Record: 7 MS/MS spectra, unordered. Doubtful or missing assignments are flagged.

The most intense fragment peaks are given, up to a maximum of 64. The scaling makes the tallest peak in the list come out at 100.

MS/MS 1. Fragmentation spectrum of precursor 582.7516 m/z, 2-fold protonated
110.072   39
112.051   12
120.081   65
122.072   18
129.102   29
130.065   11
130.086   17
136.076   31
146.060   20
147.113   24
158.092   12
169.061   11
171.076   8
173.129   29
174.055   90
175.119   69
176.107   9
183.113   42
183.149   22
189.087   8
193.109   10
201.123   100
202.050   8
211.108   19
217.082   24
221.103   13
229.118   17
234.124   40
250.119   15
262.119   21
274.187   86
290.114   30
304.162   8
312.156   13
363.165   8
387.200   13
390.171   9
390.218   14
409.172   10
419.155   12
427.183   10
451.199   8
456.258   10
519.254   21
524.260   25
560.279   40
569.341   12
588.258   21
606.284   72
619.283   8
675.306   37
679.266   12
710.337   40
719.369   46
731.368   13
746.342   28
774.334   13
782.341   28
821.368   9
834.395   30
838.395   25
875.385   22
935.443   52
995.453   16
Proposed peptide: NFQWHM(+15.99)ER with an M+1 precursor [0.50]; else NFQ(+0.98)WHM(+15.99)ER [0.20]; else anything else [0.30]
Deamidation and a 13C precursor both add about 1 Da.
Interpreted peaks (best match): H immonium = 110.07, F immonium = 120.08, y1-NH3 = 158.09, y1 = 175.12, a2 = 234.12, b2 = 262.12, y2 = 304.16, y3-CH4SO = 387.20, b3 = 390.17, y3 = 451.20, y4-CH4SO = 524.26, y4 = 588.26, y5-CH4SO = 710.34, y5 = 774.33, y6-CH4SO = 838.40

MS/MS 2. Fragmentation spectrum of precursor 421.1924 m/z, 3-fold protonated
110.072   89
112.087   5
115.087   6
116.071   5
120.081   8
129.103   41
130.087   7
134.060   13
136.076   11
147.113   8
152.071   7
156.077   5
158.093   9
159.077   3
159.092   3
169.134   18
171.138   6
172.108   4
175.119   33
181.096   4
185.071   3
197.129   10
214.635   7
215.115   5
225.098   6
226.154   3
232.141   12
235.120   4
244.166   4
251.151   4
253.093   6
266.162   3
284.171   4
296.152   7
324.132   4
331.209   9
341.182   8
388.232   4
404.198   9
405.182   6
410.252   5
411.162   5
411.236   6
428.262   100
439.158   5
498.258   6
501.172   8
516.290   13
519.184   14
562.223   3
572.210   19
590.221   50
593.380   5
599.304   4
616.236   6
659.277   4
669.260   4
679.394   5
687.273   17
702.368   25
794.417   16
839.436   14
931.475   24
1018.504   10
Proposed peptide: YSH(+15.99)DAPM(+15.99)PVGR [0.70]; else anything else [0.30]
Interpreted peaks: H immonium = 110.07, R-NH3 immonium = 112.09, Y immonium = 136.08, y1-NH3 = 158.09, int(PV-CO) = 169.13, y1 = 175.12, int(PV) = 197.13, y4++ = 214.64, y2-NH3 = 215.12, y2 = 232.14, y3 = 331.21, y4-H2O = 410.25, y4-NH3 = 411.24, y4 = 428.26, b4-H2O = 501.17, b4 = 519.18, a5 = 562.22, b5-H2O = 572.21, b5 = 590.22, a6 = 659.28, b6-H2O = 669.26, y7-CH4SO = 679.39, b6 = 687.27, y8-CH4SO = 794.42

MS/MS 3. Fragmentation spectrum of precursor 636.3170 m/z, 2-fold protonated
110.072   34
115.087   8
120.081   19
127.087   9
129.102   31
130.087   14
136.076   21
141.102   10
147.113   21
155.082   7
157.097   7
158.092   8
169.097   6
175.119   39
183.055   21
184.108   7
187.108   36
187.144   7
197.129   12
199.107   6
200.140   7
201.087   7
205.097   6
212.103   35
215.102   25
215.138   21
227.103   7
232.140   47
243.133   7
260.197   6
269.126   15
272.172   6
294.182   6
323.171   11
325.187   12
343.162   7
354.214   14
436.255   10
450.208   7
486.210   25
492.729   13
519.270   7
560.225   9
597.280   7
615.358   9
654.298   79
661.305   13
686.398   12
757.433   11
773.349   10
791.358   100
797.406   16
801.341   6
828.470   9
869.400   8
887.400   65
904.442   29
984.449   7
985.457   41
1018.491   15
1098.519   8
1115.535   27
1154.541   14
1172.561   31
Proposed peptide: VGPNLHGFW(+31.99)GR [0.90]
Intensity explained: 52%; Bonds covered: 10 of 10; Taxon: Spodoptera frugiperda
Interpreted peaks: H immonium = 110.07, F immonium = 120.08, int(GP-CO) = 127.09, a2 = 129.10, int(GP) = 155.08, b2 = 157.10, y1-NH3 = 158.09, y1 = 175.12, int(PN-CO) = 184.11, int(GF) = 205.10, int(PN) = 212.10, y2 = 232.14, int(GPN) = 269.13, int(PNL) = 325.19, y3 = 450.21, int(PNLHG) = 519.27, int(HGFW(+31.99)) = 560.23, y4 = 597.28, y5 = 654.30, y6 = 791.36, y7 = 904.44, y8 = 1018.49, y9-NH3 = 1098.52, y9 = 1115.54, y10 = 1172.56

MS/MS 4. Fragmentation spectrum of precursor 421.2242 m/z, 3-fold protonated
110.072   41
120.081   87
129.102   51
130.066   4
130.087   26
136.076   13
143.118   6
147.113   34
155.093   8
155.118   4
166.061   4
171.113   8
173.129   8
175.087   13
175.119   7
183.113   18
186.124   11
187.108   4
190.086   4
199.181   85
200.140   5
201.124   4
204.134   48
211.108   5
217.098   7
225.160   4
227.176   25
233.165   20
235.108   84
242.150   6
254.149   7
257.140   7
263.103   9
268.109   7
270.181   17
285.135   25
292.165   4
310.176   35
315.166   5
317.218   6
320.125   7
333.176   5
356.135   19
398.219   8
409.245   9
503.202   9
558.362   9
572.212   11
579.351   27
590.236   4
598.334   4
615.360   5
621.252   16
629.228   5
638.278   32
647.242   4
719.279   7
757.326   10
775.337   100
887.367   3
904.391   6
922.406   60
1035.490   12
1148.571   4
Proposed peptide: ILLFHW(+31.99)SEGK [0.90]
Intensity explained: 65%; Bonds covered: 8 of 9
Interpreted peaks: H immonium = 110.07, F immonium = 120.08, y1-H2O = 129.10, y1-NH3 = 130.09, y1 = 147.11, y2-H2O = 186.12, y2-NH3 = 187.11, a2 = 199.18, y2 = 204.13, b2 = 227.18, int(FH-CO) = 257.14, int(FH) = 285.14, y3-H2O = 315.17, y3 = 333.18, int(HW(+31.99)) = 356.14, int(LFH) = 398.22, int(FHW(+31.99)) = 503.20, int(HW(+31.99)SE) = 572.21, int(FHW(+31.99)S) = 590.24, y5-NH3 = 621.25, y5 = 638.28, y6-H2O = 757.33, y6 = 775.34, y7-H2O = 904.39, y7 = 922.41, y8 = 1035.49, y9 = 1148.57

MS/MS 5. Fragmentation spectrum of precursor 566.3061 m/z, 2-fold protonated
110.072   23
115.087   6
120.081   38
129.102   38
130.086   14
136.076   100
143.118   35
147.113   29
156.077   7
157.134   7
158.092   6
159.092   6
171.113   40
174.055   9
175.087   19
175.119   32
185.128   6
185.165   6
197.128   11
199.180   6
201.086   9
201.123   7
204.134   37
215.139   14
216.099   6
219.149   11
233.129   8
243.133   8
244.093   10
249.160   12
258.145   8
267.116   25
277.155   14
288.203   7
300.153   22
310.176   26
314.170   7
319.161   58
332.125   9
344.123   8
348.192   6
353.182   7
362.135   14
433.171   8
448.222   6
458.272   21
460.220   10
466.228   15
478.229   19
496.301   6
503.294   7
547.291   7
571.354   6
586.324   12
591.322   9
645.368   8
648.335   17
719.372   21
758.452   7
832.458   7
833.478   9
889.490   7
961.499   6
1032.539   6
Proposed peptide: VAELAGIW(+15.99)EK [0.75]; else anything else [0.25]
Interpreted peaks: y1-H2O = 129.10, y1-NH3 = 130.09, a2 = 143.12, y1 = 147.11, W immonium = 159.09, b2 = 171.11, y2-H2O = 258.15, b3 = 300.15, int(AEL) = 314.17, y3-H2O = 460.22, y3 = 478.23, y5 = 648.34, y6 = 719.37, y7 = 832.46, y8 = 961.50, y9 = 1032.54

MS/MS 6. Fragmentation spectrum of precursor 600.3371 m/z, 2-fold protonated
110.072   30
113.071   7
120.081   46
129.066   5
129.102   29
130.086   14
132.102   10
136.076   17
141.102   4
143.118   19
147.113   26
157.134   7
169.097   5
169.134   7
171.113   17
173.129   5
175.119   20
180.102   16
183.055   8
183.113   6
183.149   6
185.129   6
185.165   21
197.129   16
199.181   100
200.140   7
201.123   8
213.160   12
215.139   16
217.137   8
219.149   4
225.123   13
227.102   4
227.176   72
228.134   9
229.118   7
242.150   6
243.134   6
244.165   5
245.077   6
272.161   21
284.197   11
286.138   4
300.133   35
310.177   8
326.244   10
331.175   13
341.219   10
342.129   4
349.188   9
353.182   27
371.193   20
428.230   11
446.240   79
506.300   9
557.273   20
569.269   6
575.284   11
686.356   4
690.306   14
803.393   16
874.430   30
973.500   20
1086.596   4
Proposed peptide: LLVAIDEPW(+15.99)K [0.75]; else anything else [0.25]
Interpreted peaks: y1-H2O = 129.10, y1-NH3 = 130.09, int(VA-CO) = 143.12, y1 = 147.11, int(AI-CO) = 157.13, int(VA) = 171.11, int(AI) = 185.13, int(LV-CO) = 185.17, a2 = 199.18, int(ID-CO) = 201.12, int(LV) = 213.16, int(EP) = 227.10, b2 = 227.18, int(ID) = 229.12, int(DE) = 245.08, int(LVA) = 284.20, int(PW(+15.99)) = 300.13, b3 = 326.24, y2-H2O = 331.18, int(DEP) = 342.13, y2 = 349.19, y3-H2O = 428.23, y3 = 446.24, y4-H2O = 557.27, y4 = 575.28, y5 = 690.31, y6 = 803.39, y7 = 874.43, y8 = 973.50

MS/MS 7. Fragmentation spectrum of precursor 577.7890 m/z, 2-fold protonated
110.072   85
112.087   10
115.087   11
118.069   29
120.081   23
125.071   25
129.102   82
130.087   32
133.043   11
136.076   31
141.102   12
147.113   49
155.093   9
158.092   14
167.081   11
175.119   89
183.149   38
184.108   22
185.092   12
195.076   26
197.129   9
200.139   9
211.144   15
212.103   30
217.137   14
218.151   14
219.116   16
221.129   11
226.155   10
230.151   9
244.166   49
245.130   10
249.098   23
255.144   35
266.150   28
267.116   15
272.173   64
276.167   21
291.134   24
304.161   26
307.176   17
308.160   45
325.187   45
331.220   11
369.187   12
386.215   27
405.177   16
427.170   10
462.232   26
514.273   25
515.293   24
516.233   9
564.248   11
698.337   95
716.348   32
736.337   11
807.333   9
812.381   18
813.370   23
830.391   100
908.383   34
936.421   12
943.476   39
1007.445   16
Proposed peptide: NPLNW(+15.99)QNPR [0.90]
Intensity explained: 38%; Bonds covered: 7 of 8; Taxon: Spodoptera frugiperda
Interpreted peaks: R-NH3 immonium = 112.09, y1-NH3 = 158.09, y1 = 175.12, a2 = 184.11, b2-NH3 = 195.08, b2 = 212.10, y2-NH3 = 255.14, y2 = 272.17, b3-H2O = 307.18, b3-NH3 = 308.16, b3 = 325.19, y3-NH3 = 369.19, y3 = 386.22, y4 = 514.27, y5 = 716.35, y6-NH3 = 813.37, y6 = 830.39, y7 = 943.48

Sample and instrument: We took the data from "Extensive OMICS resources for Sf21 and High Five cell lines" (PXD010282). The study's record names Spodoptera frugiperda and Trichoplusia ni. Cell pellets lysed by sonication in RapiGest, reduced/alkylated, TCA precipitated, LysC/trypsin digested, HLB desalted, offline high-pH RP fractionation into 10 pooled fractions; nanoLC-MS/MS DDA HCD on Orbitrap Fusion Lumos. The enzyme used for digestion was trypsin. These are deconvoluted peaks, so an ion of higher charge, the precursor included, can appear at its 1+ m/z.